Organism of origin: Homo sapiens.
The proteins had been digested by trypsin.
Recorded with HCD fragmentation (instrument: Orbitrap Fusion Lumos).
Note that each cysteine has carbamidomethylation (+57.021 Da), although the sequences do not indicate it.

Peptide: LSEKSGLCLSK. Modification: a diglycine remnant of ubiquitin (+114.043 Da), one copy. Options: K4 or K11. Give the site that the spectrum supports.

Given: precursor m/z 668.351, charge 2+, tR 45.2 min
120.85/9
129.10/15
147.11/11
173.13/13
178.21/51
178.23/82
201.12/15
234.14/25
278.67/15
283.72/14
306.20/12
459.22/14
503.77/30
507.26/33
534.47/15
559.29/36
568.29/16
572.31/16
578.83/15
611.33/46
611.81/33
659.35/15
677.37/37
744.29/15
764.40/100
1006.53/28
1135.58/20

The modification lies on K4, hence LSEK(+114.04)SGLCLSK. The ions y4 at 507.26, y6 at 677.37 and y7 at 764.40 fit K4 and not K11.

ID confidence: high, 99%
Fragment annotation: y1 = 147.11, y2 = 234.14, y4 = 507.26, y6 = 677.37, y7 = 764.40, y8 = 1006.53, y8^2 = 503.77, y9 = 1135.58, y9^2 = 568.29, y10^2 = 611.81, b2 = 201.12, b4 = 572.31, b5 = 659.35, y1-18 = 129.10, y9-18^2 = 559.29, a2 = 173.13, int(SEK(+114.04)) = 459.22